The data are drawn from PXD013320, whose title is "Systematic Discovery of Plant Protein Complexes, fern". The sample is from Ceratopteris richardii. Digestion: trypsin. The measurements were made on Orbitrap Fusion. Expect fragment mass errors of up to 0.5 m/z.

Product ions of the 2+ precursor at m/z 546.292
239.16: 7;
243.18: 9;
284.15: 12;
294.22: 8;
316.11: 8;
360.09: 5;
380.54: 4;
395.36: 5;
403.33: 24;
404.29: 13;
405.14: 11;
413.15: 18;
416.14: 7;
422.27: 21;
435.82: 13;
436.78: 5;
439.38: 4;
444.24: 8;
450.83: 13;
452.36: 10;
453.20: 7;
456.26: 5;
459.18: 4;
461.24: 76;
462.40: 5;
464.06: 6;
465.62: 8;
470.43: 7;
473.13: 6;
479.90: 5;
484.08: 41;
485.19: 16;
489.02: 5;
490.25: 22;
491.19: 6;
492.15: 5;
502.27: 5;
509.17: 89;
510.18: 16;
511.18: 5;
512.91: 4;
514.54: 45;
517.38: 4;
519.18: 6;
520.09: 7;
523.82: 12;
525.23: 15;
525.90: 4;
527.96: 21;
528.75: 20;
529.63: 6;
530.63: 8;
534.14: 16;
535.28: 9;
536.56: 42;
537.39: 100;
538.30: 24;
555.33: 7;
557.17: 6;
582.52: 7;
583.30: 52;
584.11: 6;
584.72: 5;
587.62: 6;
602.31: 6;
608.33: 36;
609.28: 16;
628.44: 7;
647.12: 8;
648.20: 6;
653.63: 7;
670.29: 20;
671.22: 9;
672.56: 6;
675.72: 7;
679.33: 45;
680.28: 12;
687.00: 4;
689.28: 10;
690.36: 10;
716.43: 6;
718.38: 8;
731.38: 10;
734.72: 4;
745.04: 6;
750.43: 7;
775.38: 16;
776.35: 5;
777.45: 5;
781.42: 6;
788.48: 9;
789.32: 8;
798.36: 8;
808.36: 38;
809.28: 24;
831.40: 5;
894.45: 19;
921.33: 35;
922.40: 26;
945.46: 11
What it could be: {"AVIEAVSQM[+15.9949]K": "very strong, 99%"}
Modifications: oxidation on M9
Share of listed intensity explained: 52%
Observed mass: 1090.569 Da
Ion assignments: {"294.22": "y2", "422.27": "y3", "509.17": "y4", "608.33": "y5", "679.33": "y6", "808.36": "y7", "921.33": "y8", "461.24": "y8 2+", "284.15": "b3", "413.15": "b4", "484.08": "b5", "583.30": "b6", "670.29": "b7", "798.36": "b8", "945.46": "b9", "781.42": "b8-NH3", "456.26": "a5", "555.33": "a6", "537.39": "parent-H2O 2+", "485.19": "b5 isotope", "510.18": "y4 isotope", "584.11": "b6 isotope", "609.28": "y5 isotope", "671.22": "b7 isotope", "680.28": "y6 isotope", "809.28": "y7 isotope", "922.40": "y8 isotope"}